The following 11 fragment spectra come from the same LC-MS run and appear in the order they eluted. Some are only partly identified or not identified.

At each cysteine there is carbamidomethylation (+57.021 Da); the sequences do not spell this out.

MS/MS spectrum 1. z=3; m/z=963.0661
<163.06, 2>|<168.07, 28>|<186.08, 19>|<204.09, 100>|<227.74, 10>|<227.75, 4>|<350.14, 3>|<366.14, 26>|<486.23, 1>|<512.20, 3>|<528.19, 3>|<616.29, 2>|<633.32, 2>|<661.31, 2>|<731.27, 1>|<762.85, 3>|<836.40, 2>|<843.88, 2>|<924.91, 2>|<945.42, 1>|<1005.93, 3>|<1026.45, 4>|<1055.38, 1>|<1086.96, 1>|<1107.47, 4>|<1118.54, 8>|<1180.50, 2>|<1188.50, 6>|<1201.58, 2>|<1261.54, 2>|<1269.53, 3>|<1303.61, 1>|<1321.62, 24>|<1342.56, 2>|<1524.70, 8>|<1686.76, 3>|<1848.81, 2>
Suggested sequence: unknown

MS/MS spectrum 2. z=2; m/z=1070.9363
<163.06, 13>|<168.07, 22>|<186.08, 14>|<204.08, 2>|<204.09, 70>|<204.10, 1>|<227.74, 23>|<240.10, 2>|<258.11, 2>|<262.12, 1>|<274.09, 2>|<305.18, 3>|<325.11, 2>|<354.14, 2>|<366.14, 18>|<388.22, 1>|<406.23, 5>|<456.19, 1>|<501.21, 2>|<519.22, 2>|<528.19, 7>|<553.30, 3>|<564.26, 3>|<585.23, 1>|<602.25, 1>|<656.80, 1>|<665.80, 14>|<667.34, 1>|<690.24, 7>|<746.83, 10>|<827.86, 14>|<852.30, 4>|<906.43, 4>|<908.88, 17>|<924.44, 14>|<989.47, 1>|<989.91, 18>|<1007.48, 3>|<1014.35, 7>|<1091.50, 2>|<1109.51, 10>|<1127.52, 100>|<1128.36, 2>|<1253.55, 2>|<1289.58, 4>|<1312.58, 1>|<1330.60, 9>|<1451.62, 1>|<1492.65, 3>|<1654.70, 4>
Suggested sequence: EQN[Glycan:HexNAc2Hex5]FTSAK
Chance of being right: 0.90
Molecular formula: C85H137N13O50 | Theoretical neutral mass: 2139.8577 Da | Order not fixed by the main ion series: E1-Q2, S6-K8
Fragment annotation:
- 305.18: y3
- 406.23: y4
- 553.30: y5
- 667.34: y6
- 258.11: b2
- 519.22: b4
- 388.22: y4-H2O
- 240.10: b2-H2O
- 354.14: b3-H2O
- 501.21: b4-H2O
- 602.25: b5-H2O
- 168.07: HexNAc-2H2O oxonium
- 186.08: HexNAc-H2O oxonium
- 204.09: HexNAc oxonium
- 366.14: HexHexNAc oxonium
- 528.19: Hex2HexNAc oxonium
- 564.26: Y1++
- 665.80: Y2++
- 746.83: Y3++
- 827.86: Y4++
- 908.88: Y5++
- 924.44: Y0
- 1127.52: Y1
- 1330.60: Y2
- 1492.65: Y3
- 1654.70: Y4
- 262.12: int(NF)

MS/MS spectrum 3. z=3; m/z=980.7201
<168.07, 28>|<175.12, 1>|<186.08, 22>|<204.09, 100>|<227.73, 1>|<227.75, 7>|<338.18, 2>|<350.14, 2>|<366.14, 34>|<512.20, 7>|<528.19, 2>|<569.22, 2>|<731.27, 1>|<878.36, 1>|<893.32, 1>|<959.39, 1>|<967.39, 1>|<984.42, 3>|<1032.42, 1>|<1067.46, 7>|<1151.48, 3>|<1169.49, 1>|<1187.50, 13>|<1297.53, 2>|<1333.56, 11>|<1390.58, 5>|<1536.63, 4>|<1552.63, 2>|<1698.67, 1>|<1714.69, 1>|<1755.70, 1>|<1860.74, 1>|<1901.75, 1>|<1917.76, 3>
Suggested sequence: NASNMEYR, glycosylated (about 1956 Da of glycan, composition uncertain)
Chance of being right: 0.90
Fragment annotation:
- 175.12: y1
- 338.18: y2
- 168.07: HexNAc-2H2O oxonium
- 186.08: HexNAc-H2O oxonium
- 204.09: HexNAc oxonium
- 366.14: HexHexNAc oxonium
- 512.20: HexHexNAcFuc oxonium
- 528.19: Hex2HexNAc oxonium
- 984.42: Y0
- 1187.50: Y1
- 1333.56: Y1+Fuc
- 1390.58: Y2
- 1536.63: Y2+Fuc
- 1552.63: Y3
- 1714.69: Y4

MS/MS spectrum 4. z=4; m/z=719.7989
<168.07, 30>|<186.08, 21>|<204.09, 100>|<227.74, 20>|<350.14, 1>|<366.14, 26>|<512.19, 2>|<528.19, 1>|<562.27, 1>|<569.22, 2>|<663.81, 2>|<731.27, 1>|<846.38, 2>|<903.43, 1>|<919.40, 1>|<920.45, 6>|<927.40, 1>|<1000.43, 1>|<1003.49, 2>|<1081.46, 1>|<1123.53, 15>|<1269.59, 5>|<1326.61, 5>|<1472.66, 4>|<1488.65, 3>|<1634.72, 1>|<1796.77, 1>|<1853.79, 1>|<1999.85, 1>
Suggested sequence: no confident match

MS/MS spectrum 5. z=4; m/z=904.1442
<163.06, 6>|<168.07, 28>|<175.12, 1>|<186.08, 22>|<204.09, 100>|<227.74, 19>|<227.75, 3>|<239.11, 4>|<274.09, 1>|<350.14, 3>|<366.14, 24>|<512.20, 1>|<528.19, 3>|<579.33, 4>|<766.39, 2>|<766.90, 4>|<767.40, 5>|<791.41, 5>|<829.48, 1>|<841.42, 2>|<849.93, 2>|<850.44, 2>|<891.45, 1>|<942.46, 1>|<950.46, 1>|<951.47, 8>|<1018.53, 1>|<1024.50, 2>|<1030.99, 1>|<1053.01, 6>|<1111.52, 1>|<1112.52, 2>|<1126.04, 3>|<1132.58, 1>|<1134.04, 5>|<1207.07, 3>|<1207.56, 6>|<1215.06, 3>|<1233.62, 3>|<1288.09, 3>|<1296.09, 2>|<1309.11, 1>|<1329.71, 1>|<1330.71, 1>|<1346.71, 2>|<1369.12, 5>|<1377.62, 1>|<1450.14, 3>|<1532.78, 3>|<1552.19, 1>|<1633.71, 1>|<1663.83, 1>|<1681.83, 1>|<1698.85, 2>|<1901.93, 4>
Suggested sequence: THNLTNLNPDLQYR with an N-glycan of about 1915 Da, composition not settled
Chance of being right: 0.90
Fragment annotation:
- 175.12: y1
- 579.33: y4
- 791.41: y6
- 1018.53: y8
- 1132.58: y9
- 1346.71: y11
- 239.11: b2
- 1233.62: b11
- 168.07: HexNAc-2H2O oxonium
- 186.08: HexNAc-H2O oxonium
- 204.09: HexNAc oxonium
- 366.14: HexHexNAc oxonium
- 512.20: HexHexNAcFuc oxonium
- 528.19: Hex2HexNAc oxonium
- 849.93: Y0++
- 951.47: Y1++
- 1024.50: Y1+Fuc++
- 1053.01: Y2++
- 1126.04: Y2+Fuc++
- 1134.04: Y3++
- 1215.06: Y4++
- 1296.09: Y5++
- 1698.85: Y0
- 1901.93: Y1
- 850.44: Y0++ 13C

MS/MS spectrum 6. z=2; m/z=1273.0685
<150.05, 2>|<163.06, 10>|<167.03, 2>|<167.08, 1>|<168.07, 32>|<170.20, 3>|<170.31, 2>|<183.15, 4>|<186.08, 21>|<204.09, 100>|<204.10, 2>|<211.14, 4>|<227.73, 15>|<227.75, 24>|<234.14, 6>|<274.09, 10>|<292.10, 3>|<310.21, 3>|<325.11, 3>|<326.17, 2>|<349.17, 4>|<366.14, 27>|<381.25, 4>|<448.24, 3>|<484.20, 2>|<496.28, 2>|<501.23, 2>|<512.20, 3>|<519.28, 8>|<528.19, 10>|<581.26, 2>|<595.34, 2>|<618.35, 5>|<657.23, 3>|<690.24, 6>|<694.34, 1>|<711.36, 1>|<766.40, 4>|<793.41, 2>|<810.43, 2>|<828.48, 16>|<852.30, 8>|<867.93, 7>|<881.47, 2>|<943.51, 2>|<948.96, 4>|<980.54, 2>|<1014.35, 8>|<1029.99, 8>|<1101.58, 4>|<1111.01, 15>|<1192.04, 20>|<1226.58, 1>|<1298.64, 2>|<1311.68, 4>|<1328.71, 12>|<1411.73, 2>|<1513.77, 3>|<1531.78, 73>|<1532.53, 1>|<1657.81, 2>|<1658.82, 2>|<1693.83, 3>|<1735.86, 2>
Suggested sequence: LNGTDPIVAVDSK carrying about 1216 Da of N-glycan of unsettled composition
Chance of being right: 0.90
Fragment annotation:
- 234.14: y2
- 349.17: y3
- 448.24: y4
- 519.28: y5
- 618.35: y6
- 828.48: y8
- 943.51: y9
- 1101.58: y11
- 501.23: b5
- 711.36: b7
- 810.43: b8
- 881.47: b9
- 980.54: b10
- 484.20: b5-NH3
- 581.26: b6-NH3
- 694.34: b7-NH3
- 793.41: b8-NH3
- 168.07: HexNAc-2H2O oxonium
- 186.08: HexNAc-H2O oxonium
- 204.09: HexNAc oxonium
- 366.14: HexHexNAc oxonium
- 528.19: Hex2HexNAc oxonium
- 766.40: Y1++
- 867.93: Y2++
- 948.96: Y3++
- 1029.99: Y4++
- 1111.01: Y5++
- 1328.71: Y0
- 1531.78: Y1
- 183.15: int(PI-CO)
- 211.14: int(PI)
- 310.21: int(PIV)
- 326.17: int(DPI)
- 381.25: int(PIVA)
- 595.34: int(PIVAVD)

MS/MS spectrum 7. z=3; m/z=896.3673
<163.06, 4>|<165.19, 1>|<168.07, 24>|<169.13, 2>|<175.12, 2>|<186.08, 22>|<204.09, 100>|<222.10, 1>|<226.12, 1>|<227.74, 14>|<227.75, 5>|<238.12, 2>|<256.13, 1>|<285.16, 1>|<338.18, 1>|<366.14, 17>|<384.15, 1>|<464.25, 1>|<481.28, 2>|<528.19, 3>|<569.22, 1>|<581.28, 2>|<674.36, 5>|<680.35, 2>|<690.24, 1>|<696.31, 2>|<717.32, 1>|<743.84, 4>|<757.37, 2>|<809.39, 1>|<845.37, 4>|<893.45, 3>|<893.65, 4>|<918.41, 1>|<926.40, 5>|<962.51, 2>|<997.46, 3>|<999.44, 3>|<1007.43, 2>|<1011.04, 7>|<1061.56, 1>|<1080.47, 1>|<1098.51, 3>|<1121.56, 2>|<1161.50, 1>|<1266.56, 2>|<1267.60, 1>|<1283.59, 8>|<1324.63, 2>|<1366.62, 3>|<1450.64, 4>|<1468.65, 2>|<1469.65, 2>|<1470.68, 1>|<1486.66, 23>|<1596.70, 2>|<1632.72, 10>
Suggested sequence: N[Glycan:HexNAc3Hex4Fuc1]ATGMEVGWYR
Chance of being right: 0.90
Molecular formula: C110H171N19O56S | Theoretical neutral mass: 2686.0838 Da | Order not fixed by the main ion series: N1-A2, G4-M5, G8-W9
Fragment annotation:
- 175.12: y1
- 338.18: y2
- 581.28: y4
- 680.35: y5
- 809.39: y6
- 997.46: y8
- 1098.51: y9
- 168.07: HexNAc-2H2O oxonium
- 186.08: HexNAc-H2O oxonium
- 204.09: HexNAc oxonium
- 366.14: HexHexNAc oxonium
- 528.19: Hex2HexNAc oxonium
- 743.84: Y1++
- 845.37: Y2++
- 918.41: Y2+Fuc++
- 926.40: Y3++
- 1007.43: Y4++
- 1283.59: Y0
- 1486.66: Y1
- 1632.72: Y1+Fuc

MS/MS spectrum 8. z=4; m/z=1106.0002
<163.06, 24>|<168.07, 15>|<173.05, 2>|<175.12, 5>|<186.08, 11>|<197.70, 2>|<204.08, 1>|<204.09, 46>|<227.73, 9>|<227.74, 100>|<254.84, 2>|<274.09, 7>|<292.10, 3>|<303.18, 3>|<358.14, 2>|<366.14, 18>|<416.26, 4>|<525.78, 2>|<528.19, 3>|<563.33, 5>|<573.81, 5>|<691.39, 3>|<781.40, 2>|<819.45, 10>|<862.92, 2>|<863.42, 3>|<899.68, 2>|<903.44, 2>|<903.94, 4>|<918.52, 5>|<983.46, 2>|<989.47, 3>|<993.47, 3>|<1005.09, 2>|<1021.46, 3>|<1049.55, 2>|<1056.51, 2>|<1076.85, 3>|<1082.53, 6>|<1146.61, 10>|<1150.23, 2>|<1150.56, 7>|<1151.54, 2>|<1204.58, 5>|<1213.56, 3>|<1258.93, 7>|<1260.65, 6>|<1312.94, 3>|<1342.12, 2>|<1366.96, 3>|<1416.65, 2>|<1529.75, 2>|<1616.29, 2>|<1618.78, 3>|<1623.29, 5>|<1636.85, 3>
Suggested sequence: VMHGGANITGFQIVNNENPMVQQFIQR, glycosylated (about 1378 Da of glycan, composition uncertain)
Chance of being right: 0.90
Fragment annotation:
- 175.12: y1
- 303.18: y2
- 416.26: y3
- 563.33: y4
- 691.39: y5
- 819.45: y6
- 918.52: y7
- 1049.55: y8
- 1146.61: y9
- 573.81: y9++
- 1260.65: y10
- 863.42: b9-H2O
- 168.07: HexNAc-2H2O oxonium
- 186.08: HexNAc-H2O oxonium
- 204.09: HexNAc oxonium
- 366.14: HexHexNAc oxonium
- 528.19: Hex2HexNAc oxonium
- 862.92: Y2++++
- 903.44: Y3++++
- 1082.53: Y1+++
- 1150.23: Y2+++
- 1623.29: Y1++
- 358.14: int(NNE)
- 1150.56: Y2+++ 13C

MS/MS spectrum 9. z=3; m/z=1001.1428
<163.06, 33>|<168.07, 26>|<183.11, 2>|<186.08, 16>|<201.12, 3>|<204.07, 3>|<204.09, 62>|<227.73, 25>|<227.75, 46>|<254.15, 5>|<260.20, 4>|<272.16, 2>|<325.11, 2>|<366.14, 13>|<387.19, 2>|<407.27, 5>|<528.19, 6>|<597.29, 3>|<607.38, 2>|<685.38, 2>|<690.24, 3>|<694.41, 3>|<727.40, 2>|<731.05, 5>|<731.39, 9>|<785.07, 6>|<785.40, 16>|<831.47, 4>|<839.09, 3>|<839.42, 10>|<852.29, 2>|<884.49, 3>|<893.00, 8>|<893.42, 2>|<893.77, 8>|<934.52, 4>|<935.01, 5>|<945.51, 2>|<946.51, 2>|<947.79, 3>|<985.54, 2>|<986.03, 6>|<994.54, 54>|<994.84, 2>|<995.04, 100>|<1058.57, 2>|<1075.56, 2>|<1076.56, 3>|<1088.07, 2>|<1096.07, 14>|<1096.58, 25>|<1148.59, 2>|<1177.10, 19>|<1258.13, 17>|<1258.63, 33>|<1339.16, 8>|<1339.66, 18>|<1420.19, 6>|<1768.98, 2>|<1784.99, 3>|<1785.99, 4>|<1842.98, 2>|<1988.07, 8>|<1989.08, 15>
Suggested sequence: LSALDNLLN[Glycan:HexNAc2Hex5]HSSIFLK
Chance of being right: 0.90
Molecular formula: C127H209N23O59 | Theoretical neutral mass: 3000.4061 Da | Order not fixed by the main ion series: L1-S2, L4-L7, S12-I13, L15-K16
Fragment annotation:
- 260.20: y2
- 407.27: y3
- 607.38: y5
- 694.41: y6
- 831.47: y7
- 945.51: y8
- 201.12: b2
- 272.16: b3
- 727.40: b7
- 183.11: b2-H2O
- 254.15: b3-H2O
- 597.29: b6-NH3
- 168.07: HexNAc-2H2O oxonium
- 186.08: HexNAc-H2O oxonium
- 204.09: HexNAc oxonium
- 366.14: HexHexNAc oxonium
- 528.19: Hex2HexNAc oxonium
- 731.05: Y2+++
- 785.07: Y3+++
- 839.09: Y4+++
- 893.00: Y0++
- 994.54: Y1++
- 1096.07: Y2++
- 1177.10: Y3++
- 1258.13: Y4++
- 1339.16: Y5++
- 1784.99: Y0
- 1988.07: Y1
- 387.19: int(SALD)
- 731.39: Y2+++ 13C
- 785.40: Y3+++ 13C
- 946.51: y8 13C
- 995.04: Y1++ 13C
- 1096.58: Y2++ 13C
- 1258.63: Y4++ 13C
- 1339.66: Y5++ 13C
- 1785.99: Y0 13C
- 1989.08: Y1 13C

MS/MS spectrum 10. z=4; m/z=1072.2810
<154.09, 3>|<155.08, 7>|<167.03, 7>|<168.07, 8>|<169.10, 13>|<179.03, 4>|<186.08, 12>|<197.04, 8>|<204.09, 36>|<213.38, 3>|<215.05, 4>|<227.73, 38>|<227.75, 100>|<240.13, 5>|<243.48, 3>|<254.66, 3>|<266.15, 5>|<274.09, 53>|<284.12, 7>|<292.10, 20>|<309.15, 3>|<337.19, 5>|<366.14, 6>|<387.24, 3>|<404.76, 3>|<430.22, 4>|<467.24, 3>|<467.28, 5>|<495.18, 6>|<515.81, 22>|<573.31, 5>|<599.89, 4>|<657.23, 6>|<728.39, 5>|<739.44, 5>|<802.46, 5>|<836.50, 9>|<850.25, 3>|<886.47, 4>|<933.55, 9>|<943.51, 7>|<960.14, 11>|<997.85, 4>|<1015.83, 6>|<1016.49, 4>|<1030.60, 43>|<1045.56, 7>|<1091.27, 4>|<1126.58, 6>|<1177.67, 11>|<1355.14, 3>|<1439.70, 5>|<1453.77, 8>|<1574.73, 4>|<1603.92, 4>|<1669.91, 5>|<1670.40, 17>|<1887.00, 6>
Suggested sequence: not identified

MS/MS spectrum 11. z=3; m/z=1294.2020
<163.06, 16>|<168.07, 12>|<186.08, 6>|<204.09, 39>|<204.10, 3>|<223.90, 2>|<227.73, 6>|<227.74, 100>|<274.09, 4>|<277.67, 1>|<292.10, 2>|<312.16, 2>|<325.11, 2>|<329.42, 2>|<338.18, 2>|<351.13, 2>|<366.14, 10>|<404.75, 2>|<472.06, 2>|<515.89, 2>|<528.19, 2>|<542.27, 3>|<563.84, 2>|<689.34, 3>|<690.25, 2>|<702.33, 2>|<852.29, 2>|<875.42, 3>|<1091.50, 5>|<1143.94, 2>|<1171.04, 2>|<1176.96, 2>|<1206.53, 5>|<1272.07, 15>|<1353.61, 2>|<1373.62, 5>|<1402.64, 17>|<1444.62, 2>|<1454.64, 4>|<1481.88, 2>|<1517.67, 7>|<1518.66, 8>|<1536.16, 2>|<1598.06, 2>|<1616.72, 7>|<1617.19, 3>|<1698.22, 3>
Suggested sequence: FFNDSIVDPVDSEWFGFYR carrying about 1541 Da of N-glycan of unsettled composition
Chance of being right: 0.90
Fragment annotation:
- 338.18: y2
- 542.27: y4
- 689.34: y5
- 875.42: y6
- 1091.50: y8
- 1206.53: y9
- 1402.64: y11
- 1517.67: y12
- 1616.72: y13
- 168.07: HexNAc-2H2O oxonium
- 186.08: HexNAc-H2O oxonium
- 204.09: HexNAc oxonium
- 366.14: HexHexNAc oxonium
- 528.19: Hex2HexNAc oxonium
- 1272.07: Y1++
- 1373.62: Y2++
- 1454.64: Y3++
- 312.16: int(VDP)
- 1518.66: y12 13C

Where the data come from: Proteins were cut into peptides with trypsin. Which fragmentation method? HCD.